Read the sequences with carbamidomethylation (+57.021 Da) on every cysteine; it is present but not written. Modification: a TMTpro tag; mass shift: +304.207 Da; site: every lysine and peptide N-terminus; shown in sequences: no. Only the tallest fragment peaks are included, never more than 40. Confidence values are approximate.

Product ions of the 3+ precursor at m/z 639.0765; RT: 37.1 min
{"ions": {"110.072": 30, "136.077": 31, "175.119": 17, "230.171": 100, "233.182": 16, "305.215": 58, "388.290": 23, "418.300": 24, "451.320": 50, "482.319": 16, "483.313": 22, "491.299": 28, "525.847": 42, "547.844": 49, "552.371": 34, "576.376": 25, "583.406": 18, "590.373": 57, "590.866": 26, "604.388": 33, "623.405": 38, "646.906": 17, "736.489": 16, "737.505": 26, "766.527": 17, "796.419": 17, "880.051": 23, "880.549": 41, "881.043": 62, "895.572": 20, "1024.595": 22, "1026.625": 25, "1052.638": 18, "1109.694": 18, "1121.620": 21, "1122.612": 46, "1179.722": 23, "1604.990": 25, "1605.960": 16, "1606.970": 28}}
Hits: {"KALEELATK": "very high, 99%"}
Modified residues: only the fixed ones
Molecular formula: C68[13C]21H154N14[15N]6O24
Calculated monoisotopic mass: 1914.1971 Da
Order not shown by the fragments: K1-E4
Fragment ions:
- whole tag, 305.215
- y1, 451.320
- b4++, 525.847
- y2, 552.371
- b5++, 590.373
- y3, 623.405
- b6++, 646.906
- y4, 736.489
- b5, 1179.722

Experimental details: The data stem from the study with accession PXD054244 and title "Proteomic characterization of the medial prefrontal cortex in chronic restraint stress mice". The sample under study is from Mus musculus. Sample conditions: material: medial prefrontal cortex. Proteins were proteolysed with trypsin. Mass spectrometer: Orbitrap Fusion Lumos.